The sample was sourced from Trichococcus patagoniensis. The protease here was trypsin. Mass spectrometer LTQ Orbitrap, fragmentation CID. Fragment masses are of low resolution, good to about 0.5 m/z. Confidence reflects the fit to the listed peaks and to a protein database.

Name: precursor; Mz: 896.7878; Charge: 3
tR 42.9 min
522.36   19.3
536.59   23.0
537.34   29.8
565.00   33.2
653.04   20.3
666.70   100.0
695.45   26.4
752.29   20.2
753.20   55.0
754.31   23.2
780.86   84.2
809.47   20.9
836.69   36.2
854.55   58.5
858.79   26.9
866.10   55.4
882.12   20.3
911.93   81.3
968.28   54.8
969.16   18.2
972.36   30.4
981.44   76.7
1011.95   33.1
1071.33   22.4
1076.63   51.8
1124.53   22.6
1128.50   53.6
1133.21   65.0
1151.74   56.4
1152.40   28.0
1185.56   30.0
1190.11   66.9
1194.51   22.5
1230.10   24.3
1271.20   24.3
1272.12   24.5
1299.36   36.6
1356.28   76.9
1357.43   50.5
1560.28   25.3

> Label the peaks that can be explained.
536.59 → b(10)²⁺
537.34 → y(4)
565.00 → b(11)²⁺ or y(9)²⁺
666.70 → b(13)²⁺
695.45 → b(14)²⁺
752.29 → y(13)²⁺
753.20 → y(6)
754.31 → y(6) isotope
780.86 → y(14)²⁺ or b(16)²⁺
809.47 → y(15)²⁺
854.55 → b(17)²⁺
858.79 → y(16)²⁺
866.10 → y(7)
911.93 → b(18)²⁺
968.28 → b(19)²⁺
972.36 → b(9)
981.44 → y(8)
1011.95 → b(20)²⁺
1071.33 → b(10)
1076.63 → b(21)²⁺
1124.53 → b(22)-NH3²⁺ or b(22)-H2O²⁺
1128.50 → y(9) or b(11)
1133.21 → b(22)²⁺
1151.74 → y(22)²⁺
1185.56 → b(12)
1190.11 → b(23)²⁺
1230.10 → y(23)²⁺
1272.12 → b(24)²⁺
1299.36 → y(11)

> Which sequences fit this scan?
TKRPGVFGEVGGFGGNFDLSELNYK (near certain)

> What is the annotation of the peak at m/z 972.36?
The annotation at m/z 972.36 is b(9), which stands for the first 9 residues (TKRPGVFGE), charge 1+.

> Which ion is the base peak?
m/z 666.70 is labelled b(13)²⁺, which refers to the first 13 residues (TKRPGVFGEVGGF), charge 2+.

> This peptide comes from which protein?
Phosphoribosylformylglycinamidine cyclo-ligase (purM, A0A2T5IIF6), residues 29 to 53.